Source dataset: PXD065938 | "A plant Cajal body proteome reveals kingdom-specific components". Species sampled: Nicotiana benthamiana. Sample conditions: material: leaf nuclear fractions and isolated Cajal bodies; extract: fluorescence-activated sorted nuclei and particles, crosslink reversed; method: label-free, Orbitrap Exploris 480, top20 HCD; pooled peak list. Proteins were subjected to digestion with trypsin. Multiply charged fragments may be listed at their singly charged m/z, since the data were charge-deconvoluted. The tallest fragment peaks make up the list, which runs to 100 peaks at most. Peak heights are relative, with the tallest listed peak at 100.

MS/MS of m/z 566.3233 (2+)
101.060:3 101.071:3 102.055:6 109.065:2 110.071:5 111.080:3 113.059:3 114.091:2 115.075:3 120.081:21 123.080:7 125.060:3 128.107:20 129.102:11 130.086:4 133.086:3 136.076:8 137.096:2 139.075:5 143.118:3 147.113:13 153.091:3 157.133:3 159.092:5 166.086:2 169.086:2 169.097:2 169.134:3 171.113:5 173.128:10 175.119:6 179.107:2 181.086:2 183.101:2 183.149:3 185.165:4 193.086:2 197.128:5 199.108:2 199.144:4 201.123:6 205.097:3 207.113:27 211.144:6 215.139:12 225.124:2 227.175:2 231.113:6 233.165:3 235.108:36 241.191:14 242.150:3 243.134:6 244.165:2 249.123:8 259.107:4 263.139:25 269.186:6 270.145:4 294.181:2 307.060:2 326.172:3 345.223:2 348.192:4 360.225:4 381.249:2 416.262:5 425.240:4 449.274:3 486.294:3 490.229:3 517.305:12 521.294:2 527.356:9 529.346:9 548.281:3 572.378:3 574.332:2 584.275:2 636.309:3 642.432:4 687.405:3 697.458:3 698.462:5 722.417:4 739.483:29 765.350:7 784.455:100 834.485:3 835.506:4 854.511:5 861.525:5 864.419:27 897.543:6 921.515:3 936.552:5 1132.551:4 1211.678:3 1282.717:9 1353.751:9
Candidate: SFIPDLVAAAK
Chance of being right: 0.99
Modifications: none
Elemental formula: C53H86N12O15
Calculated mass: 1130.6336 Da
Precursor error: -1.3 ppm
Share of listed intensity explained: 36%
Bonds covered: 6 of 10
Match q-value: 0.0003
Neutral mass: 1130.632 Da
Stretches of unproven order: S1-F2, L6-V7
Ion assignments: 120.081 is imm(F), 129.102 is y1-18, 130.086 is y1-17, 147.113 is y1, 201.123 is y2-17, 207.113 is a2, 235.108 is b2, 242.150 is int VAA, 326.172 is int IPD, 348.192 is b3, 360.225 is y4, 425.240 is int PDLV, 449.274 is y9^2, 572.378 is y6, 687.405 is y7, 784.455 is y8, 897.543 is y9